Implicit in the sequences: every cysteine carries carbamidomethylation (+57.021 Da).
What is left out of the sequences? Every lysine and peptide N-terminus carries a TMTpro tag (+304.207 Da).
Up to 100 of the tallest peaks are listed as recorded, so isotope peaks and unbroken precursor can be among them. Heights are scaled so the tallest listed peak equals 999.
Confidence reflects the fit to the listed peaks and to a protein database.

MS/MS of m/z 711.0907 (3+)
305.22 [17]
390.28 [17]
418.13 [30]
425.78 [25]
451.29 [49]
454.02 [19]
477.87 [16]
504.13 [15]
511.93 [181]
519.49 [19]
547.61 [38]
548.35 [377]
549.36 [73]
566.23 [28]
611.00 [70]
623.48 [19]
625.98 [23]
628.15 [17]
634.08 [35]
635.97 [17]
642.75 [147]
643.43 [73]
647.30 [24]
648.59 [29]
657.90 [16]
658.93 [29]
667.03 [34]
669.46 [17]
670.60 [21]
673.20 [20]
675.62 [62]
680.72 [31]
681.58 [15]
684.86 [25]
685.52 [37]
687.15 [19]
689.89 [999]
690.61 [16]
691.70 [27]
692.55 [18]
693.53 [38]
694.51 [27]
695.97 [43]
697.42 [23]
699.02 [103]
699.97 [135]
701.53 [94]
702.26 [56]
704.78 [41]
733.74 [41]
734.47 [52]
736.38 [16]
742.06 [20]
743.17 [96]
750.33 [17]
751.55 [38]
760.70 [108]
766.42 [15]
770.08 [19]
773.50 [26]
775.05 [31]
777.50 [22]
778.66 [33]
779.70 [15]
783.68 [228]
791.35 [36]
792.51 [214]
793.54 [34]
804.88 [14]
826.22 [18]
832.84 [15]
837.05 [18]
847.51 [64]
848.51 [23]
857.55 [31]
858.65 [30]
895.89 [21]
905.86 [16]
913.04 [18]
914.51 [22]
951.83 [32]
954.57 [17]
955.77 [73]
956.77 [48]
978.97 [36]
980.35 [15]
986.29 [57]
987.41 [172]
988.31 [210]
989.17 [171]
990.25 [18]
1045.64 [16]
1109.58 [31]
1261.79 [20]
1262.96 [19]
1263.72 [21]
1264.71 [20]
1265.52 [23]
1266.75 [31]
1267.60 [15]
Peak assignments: 418.13 [b1], 451.29 [y1], 511.93 [b4++], 548.35 [y2], 549.36 [y2 iso1], 642.75 [b6++], 647.30 [y3], 734.47 [y4], 743.17 [b8++], 783.68 [b9-H2O++], 792.51 [b9++], 847.51 [y5], 848.51 [y5 iso1], 857.55 [y10++], 1109.58 [y7]
Ranked matches:
* IKGDM[Oxidation]DISVPK (0.99)
Bond coverage: 7 of 10 | From protein: Neuroblast differentiation-associated protein AHNAK (AHNAK, Q09666) | Residues: 4533-4543

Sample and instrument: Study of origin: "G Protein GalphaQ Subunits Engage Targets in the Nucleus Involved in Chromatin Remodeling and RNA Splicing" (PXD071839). The biological source of the sample is Homo sapiens. The sample: strain: HEK293A; material: cells; extract: streptavidin pulldown of biotinylated proteins; multiplexed conditions: Galphaq(Q209L)-TurboID, Galphaq(wild type)-TurboID, TurboID-CaaX control. Proteins were cut into peptides with trypsin. Which instrument and fragmentation? Orbitrap Fusion and CID. Low-resolution MS/MS; allow 0.5 m/z on fragment masses.